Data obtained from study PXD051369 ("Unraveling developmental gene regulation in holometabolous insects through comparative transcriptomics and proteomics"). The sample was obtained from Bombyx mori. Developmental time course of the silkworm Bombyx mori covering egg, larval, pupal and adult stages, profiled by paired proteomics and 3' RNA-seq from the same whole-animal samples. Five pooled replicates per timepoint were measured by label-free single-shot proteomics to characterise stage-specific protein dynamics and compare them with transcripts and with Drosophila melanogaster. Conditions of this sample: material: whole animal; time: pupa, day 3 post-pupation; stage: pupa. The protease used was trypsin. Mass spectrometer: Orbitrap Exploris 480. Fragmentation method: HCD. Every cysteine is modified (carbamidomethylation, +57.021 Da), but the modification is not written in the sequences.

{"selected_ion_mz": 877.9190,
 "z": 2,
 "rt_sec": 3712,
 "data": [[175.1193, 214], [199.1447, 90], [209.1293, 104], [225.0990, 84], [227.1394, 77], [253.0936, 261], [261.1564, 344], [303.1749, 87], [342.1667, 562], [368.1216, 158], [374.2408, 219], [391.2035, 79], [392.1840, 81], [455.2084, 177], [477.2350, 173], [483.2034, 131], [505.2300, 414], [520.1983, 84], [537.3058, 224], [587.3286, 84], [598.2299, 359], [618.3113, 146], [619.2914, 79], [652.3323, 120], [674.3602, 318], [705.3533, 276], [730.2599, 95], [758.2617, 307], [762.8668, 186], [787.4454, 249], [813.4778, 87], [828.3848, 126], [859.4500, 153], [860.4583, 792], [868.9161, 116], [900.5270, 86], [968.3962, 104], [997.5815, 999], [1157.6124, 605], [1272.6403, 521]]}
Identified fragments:
m/z 175.1193: y1
m/z 303.1749: y2
m/z 587.3286: y5
m/z 674.3602: y6
m/z 787.4454: y7
m/z 900.5270: y8
m/z 997.5815: y9
m/z 1157.6124: y10
m/z 1272.6403: y11
m/z 705.3533: y12++
m/z 762.8668: y13++
m/z 828.3848: y14++
m/z 483.2034: b4
m/z 598.2299: b5
m/z 758.2617: b6
m/z 968.3962: b8
m/z 455.2084: a4
m/z 868.9161: p-H2O++
m/z 225.0990: int DH-CO
m/z 253.0936: int DH
m/z 368.1216: int DHD
Suggested sequence: VMDHDCPILSNAVQR
ID confidence: 99%
Modified residues: only the fixed ones; Chemical formula: C72H119N23O24S2; Mass error: -0.3 ppm; Intensity explained: 58%; Protein's organism: Bombyx mori; Observed mass: 1753.823 Da; Residues the ladder does not order: N11-V13